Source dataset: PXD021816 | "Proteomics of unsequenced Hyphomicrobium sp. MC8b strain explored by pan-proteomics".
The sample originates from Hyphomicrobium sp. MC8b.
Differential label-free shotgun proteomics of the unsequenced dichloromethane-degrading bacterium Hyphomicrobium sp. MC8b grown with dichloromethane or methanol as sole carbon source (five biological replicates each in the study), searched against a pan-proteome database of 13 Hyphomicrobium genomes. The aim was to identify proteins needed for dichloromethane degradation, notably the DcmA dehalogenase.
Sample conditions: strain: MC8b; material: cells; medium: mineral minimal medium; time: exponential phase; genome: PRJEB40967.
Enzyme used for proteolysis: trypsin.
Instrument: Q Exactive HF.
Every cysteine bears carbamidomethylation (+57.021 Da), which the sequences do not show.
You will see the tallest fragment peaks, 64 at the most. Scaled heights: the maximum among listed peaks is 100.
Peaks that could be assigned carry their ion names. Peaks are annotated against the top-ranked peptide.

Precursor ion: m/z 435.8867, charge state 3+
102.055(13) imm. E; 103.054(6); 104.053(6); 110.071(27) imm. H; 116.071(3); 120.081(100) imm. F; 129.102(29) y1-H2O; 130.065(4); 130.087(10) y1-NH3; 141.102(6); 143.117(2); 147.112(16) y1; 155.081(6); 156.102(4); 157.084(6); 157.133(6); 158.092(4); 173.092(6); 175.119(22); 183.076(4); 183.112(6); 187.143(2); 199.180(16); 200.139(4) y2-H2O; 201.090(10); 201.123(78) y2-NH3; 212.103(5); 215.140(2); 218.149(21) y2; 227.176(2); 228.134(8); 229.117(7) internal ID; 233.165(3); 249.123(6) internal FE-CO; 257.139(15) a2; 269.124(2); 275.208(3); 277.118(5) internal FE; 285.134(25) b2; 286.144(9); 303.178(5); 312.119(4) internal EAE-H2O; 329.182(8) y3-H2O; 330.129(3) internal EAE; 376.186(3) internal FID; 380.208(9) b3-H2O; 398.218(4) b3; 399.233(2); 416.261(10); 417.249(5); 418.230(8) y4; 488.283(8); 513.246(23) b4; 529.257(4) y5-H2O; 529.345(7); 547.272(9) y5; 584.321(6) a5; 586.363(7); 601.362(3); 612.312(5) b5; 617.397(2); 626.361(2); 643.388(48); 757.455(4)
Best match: HFIDVFEAEAK
Est. probability: 99%
PTMs: none; Chemical formula: C61H88N14O18; Precursor mass error: -1.4 ppm; Source protein: GMP synthase [glutamine-hydrolyzing] (guaA, A0A1I7NJM1); Location: 304-314; Observed mass: 1304.638 Da